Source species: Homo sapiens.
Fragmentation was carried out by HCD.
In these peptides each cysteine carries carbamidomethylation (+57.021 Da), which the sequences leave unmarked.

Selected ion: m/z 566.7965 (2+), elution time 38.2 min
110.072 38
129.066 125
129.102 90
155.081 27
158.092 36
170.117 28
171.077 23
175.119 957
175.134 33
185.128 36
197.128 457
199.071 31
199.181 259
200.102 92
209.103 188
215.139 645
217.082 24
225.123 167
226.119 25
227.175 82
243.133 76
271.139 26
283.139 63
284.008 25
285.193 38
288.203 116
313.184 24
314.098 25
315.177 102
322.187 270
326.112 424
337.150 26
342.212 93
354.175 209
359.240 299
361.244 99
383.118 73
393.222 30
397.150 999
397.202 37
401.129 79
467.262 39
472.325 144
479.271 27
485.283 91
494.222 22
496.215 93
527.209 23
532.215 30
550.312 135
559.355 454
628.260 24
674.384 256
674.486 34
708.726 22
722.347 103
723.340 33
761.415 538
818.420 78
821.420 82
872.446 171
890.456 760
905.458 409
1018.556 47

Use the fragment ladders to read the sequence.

The neutral mass of the precursor (m/z 566.7965, 2+) is 1131.578 Da.

y ions in order from the C-terminus, measured from water plus a proton (19.018):
y1 175.119: +156.101 = R
y2 288.203: +113.084 = L/I
y3 359.240: +71.037 = A
y4 472.325: +113.085 = L/I
y5 559.355: +87.030 = S
y6 674.384: +115.029 = D
y7 761.415: +87.031 = S
y8 890.456: +129.041 = E
Delta mass, final y ion to intact peptide (MH+): 242.13 = a mass that would fit E + L/I, or K + N

Putting the steps together: {242.13}ESDSLALR. This is not a full sequence. L stands for leucine or isoleucine, which have the same mass.

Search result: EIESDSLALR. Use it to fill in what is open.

Gap 242.13 -> EI (242.127)
Its calculated mass is 1131.577 Da, and the precursor gives 1131.578.

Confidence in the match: confident
Peak annotations: 158.09 (y1-NH3), 175.12 (y1), 185.13 (int. LA), 199.07 (int. ES-H2O), 215.14 (a2), 217.08 (int. ES), 225.12 (b2-H2O), 243.13 (b2), 288.20 (y2), 342.21 (y3-NH3), 359.24 (y3), 472.33 (y4), 559.36 (y5), 674.38 (y6), 761.42 (y7), 872.45 (y8-H2O), 890.46 (y8)